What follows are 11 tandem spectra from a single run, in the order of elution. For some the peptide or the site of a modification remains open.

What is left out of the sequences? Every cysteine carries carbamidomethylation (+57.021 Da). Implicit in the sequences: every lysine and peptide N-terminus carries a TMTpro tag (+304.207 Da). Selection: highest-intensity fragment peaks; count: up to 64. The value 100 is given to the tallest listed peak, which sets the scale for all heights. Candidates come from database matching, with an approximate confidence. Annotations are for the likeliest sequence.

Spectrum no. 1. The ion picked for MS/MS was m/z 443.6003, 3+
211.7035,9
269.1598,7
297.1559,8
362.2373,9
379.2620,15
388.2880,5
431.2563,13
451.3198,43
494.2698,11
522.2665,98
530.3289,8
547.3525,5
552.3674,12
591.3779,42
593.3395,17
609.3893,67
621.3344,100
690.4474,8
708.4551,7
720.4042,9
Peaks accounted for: 451.3198 -> y1, 552.3674 -> y2, 609.3893 -> y3, 708.4551 -> y4, 362.2373 -> b1, 522.2665 -> b2, 621.3344 -> b3, 720.4042 -> b4, 591.3779 -> y3-H2O, 690.4474 -> y4-H2O, 494.2698 -> a2, 593.3395 -> a3
Call: GCVVGTK 99%
Molecular formula: C45[13C]14H103N11[15N]4O16S
Matched intensity: 86%
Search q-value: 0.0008
Organism: Homo sapiens
Precursor neutral mass: 1327.779 Da

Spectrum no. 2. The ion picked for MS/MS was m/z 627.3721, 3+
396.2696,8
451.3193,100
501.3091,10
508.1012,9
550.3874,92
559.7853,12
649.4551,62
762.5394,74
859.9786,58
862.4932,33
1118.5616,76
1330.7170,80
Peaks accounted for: 451.3193 -> y1, 550.3874 -> y2, 649.4551 -> y3, 762.5394 -> y4, 1118.5616 -> b7, 559.7853 -> b7++, 1330.7170 -> b9, 501.3091 -> b2-NH3
Call: GRWQGNDIVVK 90%
Molecular formula: C72[13C]14H140N20[15N]4O22
Matched intensity: 82%
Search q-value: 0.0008
Organism: Homo sapiens
Precursor neutral mass: 1879.094 Da

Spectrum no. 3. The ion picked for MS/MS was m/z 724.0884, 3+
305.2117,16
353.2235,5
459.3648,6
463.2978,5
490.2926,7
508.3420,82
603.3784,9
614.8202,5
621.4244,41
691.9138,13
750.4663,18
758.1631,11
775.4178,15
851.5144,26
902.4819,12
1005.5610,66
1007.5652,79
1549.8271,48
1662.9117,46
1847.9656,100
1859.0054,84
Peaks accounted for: 508.3420 -> y2, 621.4244 -> y3, 750.4663 -> y4, 851.5144 -> y5, 490.2926 -> b2, 603.3784 -> b3, 1549.8271 -> b11, 775.4178 -> b11++, 1662.9117 -> b12, 902.4819 -> b5-NH3, 305.2117 -> tag ion
Call: GQICRVTTVTEIGK 90%
Molecular formula: C81[13C]14H166N22[15N]4O28S
Matched intensity: 46%
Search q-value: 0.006
Organism: Homo sapiens
Precursor neutral mass: 2169.243 Da

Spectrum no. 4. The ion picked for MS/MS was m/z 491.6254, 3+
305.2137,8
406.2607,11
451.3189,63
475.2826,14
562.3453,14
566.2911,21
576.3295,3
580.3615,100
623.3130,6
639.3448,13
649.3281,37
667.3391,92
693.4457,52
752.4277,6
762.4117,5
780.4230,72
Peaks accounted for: 451.3189 -> y1, 580.3615 -> y2, 693.4457 -> y3, 406.2607 -> b1, 566.2911 -> b2, 667.3391 -> b3, 780.4230 -> b4, 562.3453 -> y2-H2O, 649.3281 -> b3-H2O, 762.4117 -> b4-H2O, 639.3448 -> a3, 752.4277 -> a4, 305.2137 -> tag ion
Call: TCTLLEK 99%
Molecular formula: C52[13C]14H115N11[15N]4O19S
Matched intensity: 95%
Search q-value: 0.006
Organism: Homo sapiens
Precursor neutral mass: 1471.854 Da

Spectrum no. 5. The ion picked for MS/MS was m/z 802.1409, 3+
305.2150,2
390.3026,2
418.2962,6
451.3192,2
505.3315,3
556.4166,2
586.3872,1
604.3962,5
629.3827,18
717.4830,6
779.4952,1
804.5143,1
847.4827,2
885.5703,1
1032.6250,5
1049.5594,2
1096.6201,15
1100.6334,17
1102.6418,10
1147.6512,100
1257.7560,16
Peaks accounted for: 451.3192 -> y1, 779.4952 -> y5, 1257.7560 -> y9, 629.3827 -> y9++, 418.2962 -> b1, 505.3315 -> b2, 604.3962 -> b3, 717.4830 -> b4, 804.5143 -> b5, 1032.6250 -> b7, 1147.6512 -> b8, 586.3872 -> b3-H2O, 885.5703 -> b6-H2O, 390.3026 -> a1, 305.2150 -> tag ion
Call: LSVISVEDPPQRTAGVK 99%
Molecular formula: C94[13C]14H184N24[15N]4O32
Matched intensity: 79%
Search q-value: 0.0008
Organism: Homo sapiens
Precursor neutral mass: 2403.401 Da

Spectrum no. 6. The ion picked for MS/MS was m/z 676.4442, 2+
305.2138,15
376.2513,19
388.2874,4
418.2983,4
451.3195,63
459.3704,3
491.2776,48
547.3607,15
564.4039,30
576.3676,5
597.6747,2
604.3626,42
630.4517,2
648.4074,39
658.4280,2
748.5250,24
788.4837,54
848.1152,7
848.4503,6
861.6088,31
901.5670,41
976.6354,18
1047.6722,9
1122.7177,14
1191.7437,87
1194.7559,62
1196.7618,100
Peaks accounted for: 451.3195 -> y1, 564.4039 -> y2, 748.5250 -> y4, 861.6088 -> y5, 976.6354 -> y6, 376.2513 -> b1, 491.2776 -> b2, 604.3626 -> b3, 788.4837 -> b5, 901.5670 -> b6, 576.3676 -> a3, 305.2138 -> tag ion
Call: ADIALIK 75% / ADIAILK 10% / ADIALLK 10%
Mass alone cannot separate the I and L versions.
Precursor neutral mass: 1350.874 Da

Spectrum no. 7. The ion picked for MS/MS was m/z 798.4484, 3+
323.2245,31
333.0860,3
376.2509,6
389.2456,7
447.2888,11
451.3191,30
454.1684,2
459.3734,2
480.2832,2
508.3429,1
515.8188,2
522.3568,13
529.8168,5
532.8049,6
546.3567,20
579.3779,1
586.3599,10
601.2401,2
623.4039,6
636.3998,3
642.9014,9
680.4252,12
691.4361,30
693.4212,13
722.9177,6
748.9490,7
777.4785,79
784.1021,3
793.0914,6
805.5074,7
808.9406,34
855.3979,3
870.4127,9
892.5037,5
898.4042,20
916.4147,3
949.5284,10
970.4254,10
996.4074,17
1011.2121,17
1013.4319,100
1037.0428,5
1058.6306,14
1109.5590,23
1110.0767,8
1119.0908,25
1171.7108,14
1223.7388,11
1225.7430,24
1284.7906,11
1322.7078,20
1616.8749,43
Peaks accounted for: 451.3191 -> y1, 522.3568 -> y2, 623.4039 -> y3, 680.4252 -> y4, 777.4785 -> y5, 389.2456 -> y5++, 892.5037 -> y6, 949.5284 -> y7, 1109.5590 -> y8, 480.2832 -> b6++, 1058.6306 -> b7, 529.8168 -> b7++, 1171.7108 -> b8, 586.3599 -> b8++, 1284.7906 -> b9, 642.9014 -> b9++, 722.9177 -> b10++, 1616.8749 -> b12, 808.9406 -> b12++, 333.0860 -> internal-CGD
Call: VRGDINVLLCGDPGTAK 90%
Molecular formula: C91[13C]14H179N25[15N]4O31S
Matched intensity: 44%
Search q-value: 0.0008
Organism: Homo sapiens
Precursor neutral mass: 2392.323 Da

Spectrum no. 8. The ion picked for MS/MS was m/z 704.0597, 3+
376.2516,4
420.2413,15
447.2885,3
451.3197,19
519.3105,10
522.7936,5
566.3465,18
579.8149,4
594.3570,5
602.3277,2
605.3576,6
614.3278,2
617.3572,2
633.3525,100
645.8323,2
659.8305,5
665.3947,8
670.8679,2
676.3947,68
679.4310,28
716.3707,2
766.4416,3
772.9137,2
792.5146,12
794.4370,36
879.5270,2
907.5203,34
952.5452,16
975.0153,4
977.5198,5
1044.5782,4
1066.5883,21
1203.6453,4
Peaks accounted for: 451.3197 -> y1, 566.3465 -> y2, 679.4310 -> y3, 792.5146 -> y4, 952.5452 -> y5, 1066.5883 -> y6, 1203.6453 -> y7, 602.3277 -> y7++, 376.2516 -> b1, 447.2885 -> b2, 594.3570 -> b3, 665.3947 -> b4, 794.4370 -> b5, 907.5203 -> b6, 1044.5782 -> b7, 522.7936 -> b7++, 579.8149 -> b8++, 659.8305 -> b9++, 716.3707 -> b10++, 772.9137 -> b11++, 766.4416 -> a5, 879.5270 -> a6
Call: AAFAELHNCIIDK 99%
Molecular formula: C82[13C]14H154N20[15N]4O26S
Matched intensity: 52%
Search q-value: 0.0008
Organism: Homo sapiens
Precursor neutral mass: 2109.157 Da

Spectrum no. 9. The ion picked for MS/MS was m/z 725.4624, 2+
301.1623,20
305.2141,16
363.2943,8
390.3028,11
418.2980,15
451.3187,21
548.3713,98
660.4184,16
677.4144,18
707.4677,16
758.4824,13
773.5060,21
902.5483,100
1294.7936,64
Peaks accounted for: 451.3187 -> y1, 548.3713 -> y2, 677.4144 -> y3, 418.2980 -> b1, 660.4184 -> b3, 773.5060 -> b4, 902.5483 -> b5, 390.3028 -> a1, 305.2141 -> tag ion
Call: LELLEPK 99%
Molecular formula: C55[13C]14H118N10[15N]4O18
Matched intensity: 72%
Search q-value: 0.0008
Organism: Homo sapiens
Precursor neutral mass: 1448.910 Da

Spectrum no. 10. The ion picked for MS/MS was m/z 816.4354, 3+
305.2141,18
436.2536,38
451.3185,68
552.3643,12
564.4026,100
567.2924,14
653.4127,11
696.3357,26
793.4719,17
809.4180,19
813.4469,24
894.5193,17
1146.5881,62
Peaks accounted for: 451.3185 -> y1, 564.4026 -> y2, 793.4719 -> y4, 894.5193 -> y5, 436.2536 -> b1, 567.2924 -> b2, 696.3357 -> b3, 809.4180 -> b4, 305.2141 -> tag ion
Call: MMEIMTREVQTNDLK 99%
Molecular formula: C91[13C]14H181N23[15N]4O32S3
Matched intensity: 75%
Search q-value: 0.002
Organism: Homo sapiens
Precursor neutral mass: 2446.284 Da

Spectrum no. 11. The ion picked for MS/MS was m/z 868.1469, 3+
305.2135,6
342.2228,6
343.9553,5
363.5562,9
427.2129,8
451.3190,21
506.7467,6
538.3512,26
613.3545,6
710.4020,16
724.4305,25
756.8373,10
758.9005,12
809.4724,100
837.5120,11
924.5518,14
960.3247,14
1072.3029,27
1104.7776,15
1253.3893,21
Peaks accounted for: 451.3190 -> y1, 538.3512 -> y2, 724.4305 -> y3, 837.5120 -> y4, 924.5518 -> y5, 710.4020 -> b3, 809.4724 -> b4, 305.2135 -> tag ion
Call: EYLVPELSSEVQSLWSK 90%
Molecular formula: C107[13C]14H190N22[15N]4O36
Matched intensity: 61%
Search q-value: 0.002
Organism: Homo sapiens
Precursor neutral mass: 2601.419 Da

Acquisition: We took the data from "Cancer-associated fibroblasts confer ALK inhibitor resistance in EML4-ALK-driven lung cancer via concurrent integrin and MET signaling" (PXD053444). Species of origin: Homo sapiens. Conditions of this sample: run type: fraction series; extract: whole proteome (no phospho-enrichment); tmt channels: vehicle (DMSO) or ALK inhibitor (AL1), monoculture or coculture with fibroblasts, 4 replicates each; fraction: 18. The enzyme used for digestion was trypsin. The peptides were measured on Q Exactive.